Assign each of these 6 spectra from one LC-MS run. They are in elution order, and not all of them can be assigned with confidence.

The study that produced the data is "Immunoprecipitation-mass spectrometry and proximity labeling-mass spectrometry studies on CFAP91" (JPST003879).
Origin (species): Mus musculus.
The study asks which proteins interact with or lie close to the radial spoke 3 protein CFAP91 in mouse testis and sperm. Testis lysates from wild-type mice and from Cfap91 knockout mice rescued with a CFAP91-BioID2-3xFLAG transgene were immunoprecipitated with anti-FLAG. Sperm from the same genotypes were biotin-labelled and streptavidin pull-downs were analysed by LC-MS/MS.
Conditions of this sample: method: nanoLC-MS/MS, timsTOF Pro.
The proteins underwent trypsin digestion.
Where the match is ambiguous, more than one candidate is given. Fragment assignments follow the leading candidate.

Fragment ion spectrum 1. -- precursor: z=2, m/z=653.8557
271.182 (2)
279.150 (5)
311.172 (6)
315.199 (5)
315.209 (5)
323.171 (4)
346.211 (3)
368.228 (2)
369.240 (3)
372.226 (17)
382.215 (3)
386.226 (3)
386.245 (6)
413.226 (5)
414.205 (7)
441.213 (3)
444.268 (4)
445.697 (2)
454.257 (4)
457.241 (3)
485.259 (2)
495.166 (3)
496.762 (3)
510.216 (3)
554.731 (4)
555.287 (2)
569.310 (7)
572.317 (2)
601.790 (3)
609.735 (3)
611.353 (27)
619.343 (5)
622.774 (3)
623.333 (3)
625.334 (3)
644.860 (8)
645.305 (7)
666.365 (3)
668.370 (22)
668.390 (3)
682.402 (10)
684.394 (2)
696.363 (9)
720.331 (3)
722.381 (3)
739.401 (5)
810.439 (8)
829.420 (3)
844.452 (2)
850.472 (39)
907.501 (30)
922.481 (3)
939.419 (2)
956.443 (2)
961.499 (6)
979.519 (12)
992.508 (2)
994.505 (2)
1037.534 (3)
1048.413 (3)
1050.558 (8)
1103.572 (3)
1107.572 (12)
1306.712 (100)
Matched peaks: 311.17 -> b3-NH3+ | 315.20 -> y3+ | 368.23 -> y4-H2O+ | 386.25 -> y4+ | 457.24 -> b4+ | 496.76 -> b10++ | 611.35 -> y6+ | 625.33 -> b6+ | 644.86 -> precursor-H2O++ | 668.37 -> a7+ | 682.40 -> y7+ | 696.36 -> b7+ | 850.47 -> y9+ | 961.50 -> y10-H2O+ | 979.52 -> y10+ | 992.51 -> b10+ | 1050.56 -> y11+ | 1306.71 -> precursor+
Candidates:
  (cam)-AKAEPAAPQAPAK 0.60
  AK(cam)AEPAAPQAPAK 0.05
  something else 0.35

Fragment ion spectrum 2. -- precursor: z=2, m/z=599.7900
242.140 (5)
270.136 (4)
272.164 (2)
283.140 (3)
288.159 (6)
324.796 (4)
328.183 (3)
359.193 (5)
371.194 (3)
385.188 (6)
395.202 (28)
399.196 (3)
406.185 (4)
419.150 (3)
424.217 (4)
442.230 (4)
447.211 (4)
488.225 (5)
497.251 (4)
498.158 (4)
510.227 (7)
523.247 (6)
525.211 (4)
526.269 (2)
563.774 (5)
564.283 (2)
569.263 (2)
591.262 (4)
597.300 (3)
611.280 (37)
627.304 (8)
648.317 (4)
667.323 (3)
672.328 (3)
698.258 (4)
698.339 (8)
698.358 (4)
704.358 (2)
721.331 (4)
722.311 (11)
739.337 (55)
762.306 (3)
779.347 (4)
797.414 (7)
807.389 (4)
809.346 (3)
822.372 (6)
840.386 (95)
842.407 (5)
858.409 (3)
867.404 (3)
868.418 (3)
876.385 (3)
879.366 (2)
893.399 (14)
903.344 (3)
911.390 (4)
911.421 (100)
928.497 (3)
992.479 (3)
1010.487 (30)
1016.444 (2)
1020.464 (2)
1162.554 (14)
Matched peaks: -
Candidates: no reliable match

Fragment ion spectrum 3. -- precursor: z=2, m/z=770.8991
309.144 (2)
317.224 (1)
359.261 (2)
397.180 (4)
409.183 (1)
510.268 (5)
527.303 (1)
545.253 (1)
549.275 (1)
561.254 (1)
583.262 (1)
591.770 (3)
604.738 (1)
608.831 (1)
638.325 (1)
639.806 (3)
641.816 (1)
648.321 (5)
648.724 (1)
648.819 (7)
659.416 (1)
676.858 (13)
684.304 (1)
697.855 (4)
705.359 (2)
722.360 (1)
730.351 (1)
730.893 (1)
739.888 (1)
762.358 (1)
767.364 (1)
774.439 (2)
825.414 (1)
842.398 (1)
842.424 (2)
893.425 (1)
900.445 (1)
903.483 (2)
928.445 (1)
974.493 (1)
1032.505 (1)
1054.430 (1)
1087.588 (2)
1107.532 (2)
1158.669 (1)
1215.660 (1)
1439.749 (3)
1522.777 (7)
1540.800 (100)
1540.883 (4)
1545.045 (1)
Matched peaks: 359.26 -> y3+ | 397.18 -> b4+ | 510.27 -> b5+ | 583.26 -> b10-NH3++ | 591.77 -> b10++ | 638.33 -> b6+ | 639.81 -> b11-NH3++ | 648.32 -> b11++ | 648.82 -> b11++ isotope | 659.42 -> y5+ | 676.86 -> y11++ | 697.86 -> b12++ | 767.36 -> b7+ | 774.44 -> y6+ | 903.48 -> y7+ | 1054.43 -> b9+ | 1215.66 -> y10+ | 1439.75 -> y12+ | 1540.80 -> precursor+
Candidates:
  TSHALQEDD(cam)KLVK 0.60
  TSHALQED(cam)DKLVK 0.10
  something else 0.30

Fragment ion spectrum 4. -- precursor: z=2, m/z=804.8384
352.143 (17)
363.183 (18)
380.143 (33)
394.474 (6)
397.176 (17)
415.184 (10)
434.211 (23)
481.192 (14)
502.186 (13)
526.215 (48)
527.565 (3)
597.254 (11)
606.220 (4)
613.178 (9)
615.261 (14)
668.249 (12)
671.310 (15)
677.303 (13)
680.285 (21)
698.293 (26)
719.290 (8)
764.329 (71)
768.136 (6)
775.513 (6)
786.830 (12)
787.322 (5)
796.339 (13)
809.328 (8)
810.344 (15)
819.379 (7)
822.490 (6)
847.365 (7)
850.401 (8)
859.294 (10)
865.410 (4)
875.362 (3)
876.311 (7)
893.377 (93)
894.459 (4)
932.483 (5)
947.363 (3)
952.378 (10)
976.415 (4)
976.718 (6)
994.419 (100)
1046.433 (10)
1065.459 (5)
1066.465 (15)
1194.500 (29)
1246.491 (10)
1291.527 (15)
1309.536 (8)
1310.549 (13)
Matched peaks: 363.18 -> y3+ | 397.18 -> b3-H2O+ | 415.18 -> b3+ | 434.21 -> y4+ | 526.22 -> b4-H2O+ | 597.25 -> b5-H2O+ | 615.26 -> b5+ | 677.30 -> y6+ | 698.29 -> b6-H2O+ | 764.33 -> y7+ | 796.34 -> precursor-NH3++ | 875.36 -> y8-H2O+ | 893.38 -> y8+ | 976.42 -> y9-H2O+ | 994.42 -> y9+ | 1046.43 -> b9+ | 1065.46 -> y10+ | 1194.50 -> y11+ | 1246.49 -> b11+ | 1291.53 -> y12-H2O+ | 1309.54 -> y12+ | 1310.55 -> y12+ isotope
Candidates:
  (cam)-ELDEATESNEAMGR 0.50
  E(cam)LDEATESNEAMGR 0.15
  something else 0.35

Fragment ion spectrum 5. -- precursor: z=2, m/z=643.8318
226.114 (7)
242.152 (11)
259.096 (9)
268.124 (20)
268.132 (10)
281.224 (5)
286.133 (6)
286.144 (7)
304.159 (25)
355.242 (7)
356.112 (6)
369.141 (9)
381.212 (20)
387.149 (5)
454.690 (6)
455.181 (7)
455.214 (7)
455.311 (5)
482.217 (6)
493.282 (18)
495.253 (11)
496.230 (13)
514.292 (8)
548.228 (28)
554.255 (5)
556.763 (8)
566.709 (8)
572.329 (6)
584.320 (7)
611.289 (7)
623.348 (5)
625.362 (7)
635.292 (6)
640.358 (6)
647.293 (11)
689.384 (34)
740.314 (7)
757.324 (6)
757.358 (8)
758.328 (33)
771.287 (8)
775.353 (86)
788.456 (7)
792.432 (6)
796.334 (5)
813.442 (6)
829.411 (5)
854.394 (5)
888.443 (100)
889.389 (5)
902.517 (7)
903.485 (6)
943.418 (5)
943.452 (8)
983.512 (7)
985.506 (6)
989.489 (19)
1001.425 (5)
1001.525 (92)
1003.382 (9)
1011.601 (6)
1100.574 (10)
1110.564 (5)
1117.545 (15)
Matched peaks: 268.13 -> b2-H2O+ | 286.14 -> b2+ | 304.16 -> y2+ | 381.21 -> b3-H2O+ | 548.23 -> y4+ | 623.35 -> b5-NH3+ | 640.36 -> b5+ | 647.29 -> y5+ | 757.36 -> y6-H2O+ | 758.33 -> y6-NH3+ | 775.35 -> y6+ | 888.44 -> y7+ | 983.51 -> b8+ | 1001.53 -> y8+ | 1100.57 -> y9+
Candidates:
  (cam)-EVLLQVEDER 0.40
  E(cam)VLLQVEDER 0.35
  something else 0.25

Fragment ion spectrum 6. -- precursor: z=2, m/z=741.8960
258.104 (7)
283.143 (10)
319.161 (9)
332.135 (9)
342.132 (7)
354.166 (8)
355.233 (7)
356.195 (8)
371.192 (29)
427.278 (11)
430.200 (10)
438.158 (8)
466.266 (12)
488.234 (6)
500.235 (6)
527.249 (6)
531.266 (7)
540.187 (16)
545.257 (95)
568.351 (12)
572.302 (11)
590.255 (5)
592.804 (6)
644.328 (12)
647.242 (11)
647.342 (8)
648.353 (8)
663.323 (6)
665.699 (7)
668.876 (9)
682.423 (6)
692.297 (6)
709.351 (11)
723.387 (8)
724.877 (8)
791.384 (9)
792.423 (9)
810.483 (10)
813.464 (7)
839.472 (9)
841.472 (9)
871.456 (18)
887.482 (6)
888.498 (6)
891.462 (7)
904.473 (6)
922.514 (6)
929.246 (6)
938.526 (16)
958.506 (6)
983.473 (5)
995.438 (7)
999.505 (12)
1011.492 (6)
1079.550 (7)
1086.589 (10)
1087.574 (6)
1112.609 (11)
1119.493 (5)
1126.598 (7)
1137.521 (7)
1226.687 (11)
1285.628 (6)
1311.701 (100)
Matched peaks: 258.10 -> b2+ | 319.16 -> y2+ | 354.17 -> b3-NH3+ | 355.23 -> internal QLI | 356.20 -> internal IQN | 371.19 -> b3+ | 430.20 -> y3-H2O+ | 466.27 -> b4-H2O+ | 527.25 -> y4-H2O+ | 545.26 -> y4+ | 644.33 -> y5+ | 709.35 -> b6-NH3+ | 839.47 -> b7+ | 871.46 -> y7+ | 938.53 -> b8+ | 999.51 -> y8+ | 1112.61 -> y9+
Candidates:
  EQLIQNLVPED(cam)K 0.65
  EQLIQNLVPE(cam)DK 0.05
  something else 0.30